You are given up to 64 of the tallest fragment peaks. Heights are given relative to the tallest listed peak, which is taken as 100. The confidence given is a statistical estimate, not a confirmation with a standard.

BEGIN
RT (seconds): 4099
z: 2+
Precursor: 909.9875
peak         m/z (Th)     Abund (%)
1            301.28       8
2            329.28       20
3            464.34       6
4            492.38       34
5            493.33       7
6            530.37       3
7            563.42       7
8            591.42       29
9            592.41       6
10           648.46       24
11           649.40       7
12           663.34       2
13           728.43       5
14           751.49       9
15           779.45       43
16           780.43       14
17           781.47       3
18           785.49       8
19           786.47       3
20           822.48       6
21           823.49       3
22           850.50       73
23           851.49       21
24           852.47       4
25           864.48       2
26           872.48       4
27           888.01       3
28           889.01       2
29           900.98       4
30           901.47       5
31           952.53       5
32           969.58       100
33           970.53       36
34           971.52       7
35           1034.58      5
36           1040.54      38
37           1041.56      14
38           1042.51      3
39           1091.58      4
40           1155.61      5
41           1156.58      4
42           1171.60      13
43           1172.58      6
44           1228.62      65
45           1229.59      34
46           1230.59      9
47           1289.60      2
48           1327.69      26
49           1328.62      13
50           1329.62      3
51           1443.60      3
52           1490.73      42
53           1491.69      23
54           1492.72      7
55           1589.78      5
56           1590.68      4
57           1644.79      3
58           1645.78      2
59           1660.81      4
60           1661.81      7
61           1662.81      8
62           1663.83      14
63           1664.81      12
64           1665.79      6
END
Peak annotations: 530.37 (y6) | 728.43 (y8 +PT) | 785.49 (y9 +G) | 872.48 (y10 +S) | 969.58 (y11 +P) | 1040.54 (y12 +A) | 1171.60 (y13 +M) | 1228.62 (y14 +G) | 1327.69 (y15 +V) | 1490.73 (y16 +Y) | 329.28 (b1 +(tmt)-V) | 492.38 (b2 +Y) | 591.42 (b3 +V) | 648.46 (b4 +G) | 779.45 (b5 +M) | 850.50 (b6 +A) | 1034.58 (b8 +PS) | 1091.58 (b9 +G) | 1289.60 (b11 +PT) | 1644.79 (b16) | 952.53 (y11-NH3) | 301.28 (a1) | 464.34 (a2) | 563.42 (a3) | 751.49 (a5) | 822.48 (a6) | 900.98 (p-H2O^2+) | 493.33 (b2 isotope) | 592.41 (b3 isotope) | 649.40 (b4 isotope) | 780.43 (b5 isotope) | 786.47 (y9 isotope) | 851.49 (b6 isotope) | 970.53 (y11 isotope) | 1041.56 (y12 isotope) | 1172.58 (y13 isotope) | 1229.59 (y14 isotope) | 1328.62 (y15 isotope) | 1491.69 (y16 isotope) | 1645.78 (b16 isotope)
Putative peptide: (tmt)-VYVGMAPSGPTGGLGAR
Match confidence: 99%
Next best: none found
Mass error: -3.1 ppm; Matched intensity: 86%; Backbone bonds with an ion: 11 of 16; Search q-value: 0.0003; Measured neutral mass: 1817.960 Da

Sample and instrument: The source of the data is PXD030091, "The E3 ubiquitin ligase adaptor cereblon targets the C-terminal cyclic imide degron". The study's record names Homo sapiens and Bos taurus. The study maps C-terminal cyclic imide post-translational modifications in proteins and tests whether the E3 ligase adaptor cereblon recognises them as degrons. Proteomes of tissues (red blood cells, bovine lens) and human cell lines were profiled by TMT-labelled quantitative proteomics to see how cereblon regulates these modifications globally. Experimental condition: material: eye lens; extract: tryptic peptides, high-pH reversed-phase fraction; fraction: 4. Protease: trypsin. Mass spectrometer Orbitrap Fusion Lumos, fragmentation CID. Fragment masses are of low resolution, good to about 0.5 m/z.